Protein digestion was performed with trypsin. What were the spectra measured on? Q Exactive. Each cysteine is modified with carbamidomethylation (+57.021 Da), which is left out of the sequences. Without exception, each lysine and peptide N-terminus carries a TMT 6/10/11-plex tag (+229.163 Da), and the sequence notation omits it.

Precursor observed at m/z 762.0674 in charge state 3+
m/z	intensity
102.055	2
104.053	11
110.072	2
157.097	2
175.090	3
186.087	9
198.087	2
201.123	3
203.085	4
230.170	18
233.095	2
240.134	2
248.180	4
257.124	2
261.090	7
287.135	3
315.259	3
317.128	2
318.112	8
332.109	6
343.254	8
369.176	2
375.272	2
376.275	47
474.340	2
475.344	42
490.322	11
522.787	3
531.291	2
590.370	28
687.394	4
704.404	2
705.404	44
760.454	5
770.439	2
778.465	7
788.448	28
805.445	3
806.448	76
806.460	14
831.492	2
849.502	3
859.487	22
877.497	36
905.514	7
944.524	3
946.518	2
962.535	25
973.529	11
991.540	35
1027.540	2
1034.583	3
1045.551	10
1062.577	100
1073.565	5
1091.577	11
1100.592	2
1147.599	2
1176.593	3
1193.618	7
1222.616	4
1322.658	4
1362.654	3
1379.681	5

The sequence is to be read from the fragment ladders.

Precursor neutral mass is 2283.180 Da (m/z 762.0674, charge state 3+).

y series, read from the C-terminus, beginning at water plus a proton (19.018):
y1 376.275: +357.257 = K(+229.16)
y2 475.344: +99.069 = V
y3 590.370: +115.026 = D
y5 806.448: +216.078 = maybe D + T, or E + S; order not shown
y6 905.514: +99.066 = V
y7 962.535: +57.021 = G
y8 1091.577: +129.042 = E
y9 1222.616: +131.039 = M
Final y -> MH+: 1061.57 = a gap, left open

b ions: N-terminus first, starting mass one proton (1.007):
b1 343.254: +342.247 = L/I with the terminal +229.16
b2 490.322: +147.068 = F
b? 806.460: +316.138 = maybe C(+57.02) + R; order not shown
b? 877.497: +71.037 = A
b? 991.540: +114.043 = N
b? 1062.577: +71.037 = A
b? 1193.618: +131.041 = M
b? 1322.658: +129.040 = E
b? 1379.681: +57.023 = G

Together the steps give LF{316.138}ANAMEGV{216.078}DVK, with each open stretch written as its mass. Mass does not tell L from I, so L stands for either.

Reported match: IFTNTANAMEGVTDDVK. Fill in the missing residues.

316.138: TNT, 316.138 by calculation
216.078: TD, 216.075 by calculation
Its calculated mass is 2283.182 Da, and the precursor gives 2283.180.

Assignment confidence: 99%
Fragment annotation: 376.275 y1, 475.344 y2, 590.370 y3, 806.448 y5, 905.514 y6, 962.535 y7, 1091.577 y8, 1222.616 y9, 343.254 b1, 490.322 b2, 806.460 b5, 877.497 b6, 991.540 b7, 1062.577 b8, 1193.618 b9, 1322.658 b10, 1379.681 b11, 944.524 y7-H2O, 1073.565 y8-H2O, 788.448 b5-H2O, 859.487 b6-H2O, 973.529 b7-H2O, 1045.551 b8-NH3, 1176.593 b9-NH3, 1362.654 b11-NH3, 315.259 a1, 778.465 a5, 849.502 a6, 1034.583 a8, 157.097 GV internal, 175.090 AM-CO internal, 186.087 AN internal, 201.123 VT internal, 203.085 AM internal, 233.095 ME-CO internal, 257.124 ANA internal, 261.090 ME internal, 287.135 NTA internal, 317.128 NAM internal, 318.112 MEG internal, 332.109 TDD internal, 102.055 E immonium, 104.053 M immonium, 230.170 cleaved tag